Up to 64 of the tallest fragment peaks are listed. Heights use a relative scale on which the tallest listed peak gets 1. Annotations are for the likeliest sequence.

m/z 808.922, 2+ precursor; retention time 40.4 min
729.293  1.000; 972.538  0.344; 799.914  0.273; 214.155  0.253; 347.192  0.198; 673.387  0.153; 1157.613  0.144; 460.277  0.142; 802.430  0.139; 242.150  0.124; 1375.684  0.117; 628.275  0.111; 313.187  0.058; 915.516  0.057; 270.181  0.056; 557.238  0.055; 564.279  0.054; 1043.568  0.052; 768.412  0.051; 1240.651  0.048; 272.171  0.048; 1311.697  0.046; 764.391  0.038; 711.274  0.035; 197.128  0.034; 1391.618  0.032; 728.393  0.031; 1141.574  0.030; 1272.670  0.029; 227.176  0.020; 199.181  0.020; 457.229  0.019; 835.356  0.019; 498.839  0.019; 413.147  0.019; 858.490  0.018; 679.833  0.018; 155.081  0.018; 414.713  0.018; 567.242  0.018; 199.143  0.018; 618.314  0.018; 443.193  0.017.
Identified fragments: 972.538: y10+ | 799.914: prec-H2O++ | 214.155: a2+ | 347.192: y3+ | 673.387: y7+ | 1157.613: y12+ | 460.277: y4+ | 802.430: y8+ | 242.150: b2+ | 1375.684: y14+ | 628.275: b6-NH3+ | 313.187: b3+ | 915.516: y9+ | 270.181: int. GVI | 557.238: b5-NH3+ | 1043.568: y11+ | 1240.651: y13-CH4SO+ | 1311.697: y14-CH4SO+ | 679.833: y14-NH3++ | 443.193: b4-NH3+
Candidate: QIAM[Oxidation]NAGLEGGVIAEK (99%)
Elemental formula: C68H117N19O24S | Calculated monoisotopic mass: 1615.8240 Da | Intensity explained: 60% | Backbone bonds with an ion: 10 of 15 | Neutral mass: 1615.829 Da | Residues whose order the peaks leave open: Q1-I2, G10-V12, A14-K16

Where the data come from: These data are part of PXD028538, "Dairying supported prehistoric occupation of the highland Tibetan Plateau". Proteins were proteolysed with trypsin. Recorded on Q Exactive.